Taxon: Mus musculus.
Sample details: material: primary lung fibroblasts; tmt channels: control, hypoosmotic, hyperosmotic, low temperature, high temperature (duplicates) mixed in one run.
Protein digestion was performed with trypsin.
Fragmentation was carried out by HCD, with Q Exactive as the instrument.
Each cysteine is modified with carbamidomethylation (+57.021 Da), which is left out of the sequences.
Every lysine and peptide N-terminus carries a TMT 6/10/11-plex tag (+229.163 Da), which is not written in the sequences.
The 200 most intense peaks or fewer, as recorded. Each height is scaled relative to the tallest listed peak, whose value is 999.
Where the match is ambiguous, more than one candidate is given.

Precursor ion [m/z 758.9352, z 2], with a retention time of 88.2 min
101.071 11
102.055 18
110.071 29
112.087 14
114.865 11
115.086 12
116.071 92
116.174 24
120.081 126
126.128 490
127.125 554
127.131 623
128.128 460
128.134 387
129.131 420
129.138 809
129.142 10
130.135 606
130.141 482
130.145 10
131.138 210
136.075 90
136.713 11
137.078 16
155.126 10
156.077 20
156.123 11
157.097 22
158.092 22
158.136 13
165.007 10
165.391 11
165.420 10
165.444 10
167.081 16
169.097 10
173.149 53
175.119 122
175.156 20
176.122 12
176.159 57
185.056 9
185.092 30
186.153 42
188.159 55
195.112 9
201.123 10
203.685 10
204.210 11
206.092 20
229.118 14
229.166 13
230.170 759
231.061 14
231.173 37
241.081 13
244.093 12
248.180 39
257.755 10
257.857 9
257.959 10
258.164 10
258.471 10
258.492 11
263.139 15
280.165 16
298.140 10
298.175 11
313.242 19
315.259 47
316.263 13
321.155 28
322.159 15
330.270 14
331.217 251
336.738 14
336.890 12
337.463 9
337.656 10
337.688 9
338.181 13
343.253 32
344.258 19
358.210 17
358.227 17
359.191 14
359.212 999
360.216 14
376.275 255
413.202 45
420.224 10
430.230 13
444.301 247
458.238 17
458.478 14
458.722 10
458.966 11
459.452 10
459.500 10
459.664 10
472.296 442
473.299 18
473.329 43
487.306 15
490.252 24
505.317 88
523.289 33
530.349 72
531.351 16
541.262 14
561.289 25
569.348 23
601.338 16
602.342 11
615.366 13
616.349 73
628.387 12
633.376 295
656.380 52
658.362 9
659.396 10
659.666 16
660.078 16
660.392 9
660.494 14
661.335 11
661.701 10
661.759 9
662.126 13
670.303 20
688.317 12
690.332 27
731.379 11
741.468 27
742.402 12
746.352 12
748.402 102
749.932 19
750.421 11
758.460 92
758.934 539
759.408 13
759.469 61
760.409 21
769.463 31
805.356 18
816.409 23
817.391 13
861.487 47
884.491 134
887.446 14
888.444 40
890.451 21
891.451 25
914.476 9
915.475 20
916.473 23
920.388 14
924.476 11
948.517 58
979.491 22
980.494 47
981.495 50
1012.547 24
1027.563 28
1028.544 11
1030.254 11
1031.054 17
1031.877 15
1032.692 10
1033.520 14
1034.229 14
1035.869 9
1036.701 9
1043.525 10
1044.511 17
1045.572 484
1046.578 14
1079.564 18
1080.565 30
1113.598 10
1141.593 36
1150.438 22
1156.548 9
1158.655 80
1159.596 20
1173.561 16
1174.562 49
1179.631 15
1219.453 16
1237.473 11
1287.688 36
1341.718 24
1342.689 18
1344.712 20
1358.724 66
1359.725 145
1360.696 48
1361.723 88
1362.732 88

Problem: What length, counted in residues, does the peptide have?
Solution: Length: 9 residues.

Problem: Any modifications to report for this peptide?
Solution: No, there is none to report.

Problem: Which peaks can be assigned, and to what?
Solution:
101.071,immonium Q
102.055,immonium E
126.128,tag reporter
127.125,tag reporter
127.131,tag reporter
128.128,tag reporter
128.134,tag reporter
129.131,tag reporter
129.138,tag reporter
129.142,tag reporter
130.135,tag reporter
130.141,tag reporter
130.145,tag reporter
131.138,tag reporter
157.097,PS-CO internal
167.081,PS-H2O internal
185.092,PS internal
201.123,SL internal
229.118,LD internal
230.170,tag ion
231.173,tag ion M+1
244.093,DQ internal
280.165,IPS-H2O internal
298.175,IPS internal
331.217,a(1)
359.212,b(1)
360.216,b(1) M+1
376.275,y(1)
413.202,PSLD internal
444.301,a(2)
472.296,b(2)
473.299,b(2) M+1
487.306,y(2)-H2O
505.317,y(2)
523.289,y(7)++
541.262,PSLDQ internal
569.348,b(3)
615.366,y(3)-H2O
616.349,y(3)-NH3
628.387,a(4)
633.376,y(3)
656.380,b(4)
670.303,PSLDQE internal
731.379,y(4)-NH3
741.468,a(5)
748.402,y(4)
749.932,prec-H2O++
750.421,prec-NH3++
758.934,prec++
769.463,b(5)
861.487,y(5)
884.491,b(6)
948.517,y(6)
1012.547,b(7)
1027.563,y(7)-H2O
1028.544,y(7)-NH3
1045.572,y(7)
1046.578,y(7) M+1
1113.598,a(8)
1141.593,b(8)
1158.655,y(8)

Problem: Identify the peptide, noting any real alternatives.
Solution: EIPSLDQEK (confidence 99%)
Probably mixed in: IEEGTYGVVYR/2 at m/z 757.91, with y(1) 175.119, y(2) 338.181, b(3) 601.338, b(4) 658.362, b(5) 759.408, y(8) 914.476, b(7) 979.491